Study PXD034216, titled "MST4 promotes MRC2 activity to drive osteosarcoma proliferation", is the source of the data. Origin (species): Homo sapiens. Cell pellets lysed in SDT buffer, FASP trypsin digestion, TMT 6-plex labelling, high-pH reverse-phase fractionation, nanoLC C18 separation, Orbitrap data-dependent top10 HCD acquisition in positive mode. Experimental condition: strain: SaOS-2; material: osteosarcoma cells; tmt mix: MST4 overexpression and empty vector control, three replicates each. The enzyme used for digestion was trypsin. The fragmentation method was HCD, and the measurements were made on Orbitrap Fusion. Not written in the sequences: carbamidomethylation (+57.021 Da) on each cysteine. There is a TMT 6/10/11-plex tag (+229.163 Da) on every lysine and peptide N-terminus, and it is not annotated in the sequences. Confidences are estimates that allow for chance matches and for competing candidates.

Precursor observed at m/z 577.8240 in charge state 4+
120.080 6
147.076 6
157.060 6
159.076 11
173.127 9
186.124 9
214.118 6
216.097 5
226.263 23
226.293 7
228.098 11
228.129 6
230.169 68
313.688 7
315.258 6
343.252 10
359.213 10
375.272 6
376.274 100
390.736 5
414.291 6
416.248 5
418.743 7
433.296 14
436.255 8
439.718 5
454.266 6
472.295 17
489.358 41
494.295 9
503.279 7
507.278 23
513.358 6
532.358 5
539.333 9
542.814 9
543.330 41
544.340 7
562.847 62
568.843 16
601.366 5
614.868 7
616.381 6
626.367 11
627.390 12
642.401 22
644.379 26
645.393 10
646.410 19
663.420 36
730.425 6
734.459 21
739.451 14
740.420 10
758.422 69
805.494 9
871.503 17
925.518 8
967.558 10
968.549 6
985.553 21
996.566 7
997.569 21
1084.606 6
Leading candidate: ELATNLNVGTSSSAASSLK
ID confidence: 99%
Close rivals: none found
PTMs: only the fixed ones; Formula: C92[13C]8H172N24[15N]2O35; Theoretical neutral mass: 2307.2687 Da; Error: -0.8 ppm; Matched intensity: 54%; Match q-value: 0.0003; Measured neutral mass: 2307.267 Da
Ion assignments:
159.08  internal-GT
186.12  internal-NV-CO
214.12  internal-NV
216.10  internal-TN
230.17  whole tag
359.21  b1
376.27  y1
472.30  b2
489.36  y2
543.33  b3
616.38  a4
626.37  b4-H2O
644.38  b4
663.42  y4
730.43  a5
734.46  y5
758.42  b5
805.49  y6
871.50  b6
985.55  b7
1084.61  b8